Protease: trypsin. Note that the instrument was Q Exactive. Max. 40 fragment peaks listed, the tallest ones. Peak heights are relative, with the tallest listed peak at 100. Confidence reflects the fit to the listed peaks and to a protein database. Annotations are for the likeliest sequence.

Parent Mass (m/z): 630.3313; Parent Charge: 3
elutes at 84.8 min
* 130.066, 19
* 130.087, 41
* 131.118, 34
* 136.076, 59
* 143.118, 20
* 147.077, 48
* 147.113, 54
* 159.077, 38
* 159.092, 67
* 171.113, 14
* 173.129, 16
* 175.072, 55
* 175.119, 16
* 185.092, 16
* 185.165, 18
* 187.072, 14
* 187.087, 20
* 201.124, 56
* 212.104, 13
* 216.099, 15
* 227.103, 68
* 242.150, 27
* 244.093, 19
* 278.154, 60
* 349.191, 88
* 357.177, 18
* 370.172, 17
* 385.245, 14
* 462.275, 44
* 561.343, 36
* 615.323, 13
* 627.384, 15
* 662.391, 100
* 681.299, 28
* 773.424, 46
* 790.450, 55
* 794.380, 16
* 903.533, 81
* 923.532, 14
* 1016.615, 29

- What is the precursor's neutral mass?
  Multiplying (m/z − 1.00728) by 3 gives a neutral mass of 1887.972 Da.

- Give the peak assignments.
  y1	147.113
y2	278.154
y3	349.191
y4	462.275
y5	561.343
y6	662.391
y7	790.450
y8	903.533
y9	1016.615
b2	175.072
y1-NH3	130.087
y7-NH3	773.424
a2	147.077
internal GL-CO	143.118
internal GT	159.077
internal GL	171.113
internal TV-CO	173.129
internal SP	185.092
internal TV	201.124
internal SQ	216.099
internal LQ	242.150
internal PGSQ	370.172
internal TGLL	385.245

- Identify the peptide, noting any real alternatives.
  SSPGSQNGTGLLQTVIAMK (near certain, 99%)

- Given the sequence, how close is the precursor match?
  The error is -0.2 ppm relative to the theoretical m/z of 630.3314.

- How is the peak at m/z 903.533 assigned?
  The ion observed at m/z 903.533 is y8. It represents the last 8 residues (LQTVIAMK), charge 1+.

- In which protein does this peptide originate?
  Phosphoribulokinase (AK812_SmicGene26567, A0A1Q9D916, Symbiodinium microadriaticum), residues 962 to 980; it is shared, with other genes numbering 3.